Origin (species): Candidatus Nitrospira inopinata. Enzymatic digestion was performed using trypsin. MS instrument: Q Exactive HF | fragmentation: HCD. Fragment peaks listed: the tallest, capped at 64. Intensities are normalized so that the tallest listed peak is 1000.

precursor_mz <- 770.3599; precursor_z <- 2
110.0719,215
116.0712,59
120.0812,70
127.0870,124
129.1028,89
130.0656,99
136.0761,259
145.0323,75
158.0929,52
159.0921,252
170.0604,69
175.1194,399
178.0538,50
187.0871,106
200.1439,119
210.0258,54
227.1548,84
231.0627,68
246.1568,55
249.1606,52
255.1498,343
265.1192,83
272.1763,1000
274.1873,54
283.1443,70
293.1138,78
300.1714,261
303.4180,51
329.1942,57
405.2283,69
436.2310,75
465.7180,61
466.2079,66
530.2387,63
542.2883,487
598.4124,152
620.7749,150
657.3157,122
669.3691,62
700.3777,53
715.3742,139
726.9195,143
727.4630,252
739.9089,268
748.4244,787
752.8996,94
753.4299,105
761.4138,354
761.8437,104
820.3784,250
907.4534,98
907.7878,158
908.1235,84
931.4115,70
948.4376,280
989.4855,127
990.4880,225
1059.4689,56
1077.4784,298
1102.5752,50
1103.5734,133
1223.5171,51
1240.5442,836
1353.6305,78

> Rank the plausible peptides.
WIYEQYDHMVR (prob. 0.99)

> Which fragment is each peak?
a2+ at 272.1763, y9+ at 1240.5442, y4+ at 542.2883, y1+ at 175.1194, y8+ at 1077.4784, y7+ at 948.4376, b2+ at 300.1714, imm(Y) at 136.0761, imm(W) at 159.0921, y6+ at 820.3784, imm(H) at 110.0719, y9++ at 620.7749, y5+ at 657.3157, p-NH3++ at 761.8437, int. YE-CO at 265.1192, y10+ at 1353.6305, int. YE at 293.1138, y7-NH3+ at 931.4115, y3+ at 405.2283, y7-NH3++ at 466.2079, y8-H2O++ at 530.2387, y7-H2O++ at 465.7180, y8-H2O+ at 1059.4689, y2+ at 274.1873, y1-NH3+ at 158.0929, y9-NH3+ at 1223.5171